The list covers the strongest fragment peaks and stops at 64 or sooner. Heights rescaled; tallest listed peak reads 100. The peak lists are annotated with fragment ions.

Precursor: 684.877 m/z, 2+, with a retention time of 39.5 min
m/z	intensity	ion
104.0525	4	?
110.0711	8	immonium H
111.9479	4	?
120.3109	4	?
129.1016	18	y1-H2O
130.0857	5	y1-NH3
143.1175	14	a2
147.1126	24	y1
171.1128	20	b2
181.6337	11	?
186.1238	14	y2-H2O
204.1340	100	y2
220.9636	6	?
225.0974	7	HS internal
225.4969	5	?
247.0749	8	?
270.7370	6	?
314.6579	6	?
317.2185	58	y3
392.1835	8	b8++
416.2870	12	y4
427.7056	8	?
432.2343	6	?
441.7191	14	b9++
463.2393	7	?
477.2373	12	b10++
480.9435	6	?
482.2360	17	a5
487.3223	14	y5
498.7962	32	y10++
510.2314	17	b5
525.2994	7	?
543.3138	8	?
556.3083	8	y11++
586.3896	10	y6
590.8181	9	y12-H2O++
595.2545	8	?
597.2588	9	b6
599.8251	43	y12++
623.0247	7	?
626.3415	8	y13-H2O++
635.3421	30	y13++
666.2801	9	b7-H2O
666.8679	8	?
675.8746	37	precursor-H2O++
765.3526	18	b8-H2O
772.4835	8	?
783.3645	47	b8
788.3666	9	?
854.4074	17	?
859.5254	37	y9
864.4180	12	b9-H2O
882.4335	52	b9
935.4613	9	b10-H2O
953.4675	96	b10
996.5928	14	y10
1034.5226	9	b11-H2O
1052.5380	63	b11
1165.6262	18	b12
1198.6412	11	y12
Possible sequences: {"VASDHSSVVAVIGK": "high"}
Matched intensity: 86% | Backbone bonds with an ion: 12 of 13 | Observed mass: 1367.739 Da

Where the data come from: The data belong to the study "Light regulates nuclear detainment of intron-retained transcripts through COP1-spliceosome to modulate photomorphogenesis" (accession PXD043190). Sample: Arabidopsis thaliana. Experimental condition: genotype: DCS2 overexpression (YFP tag); treatment: immunoprecipitation bait DCS2 (YFP tag). Enzyme used for proteolysis: trypsin. Note that the data were acquired on Orbitrap Fusion with HCD fragmentation.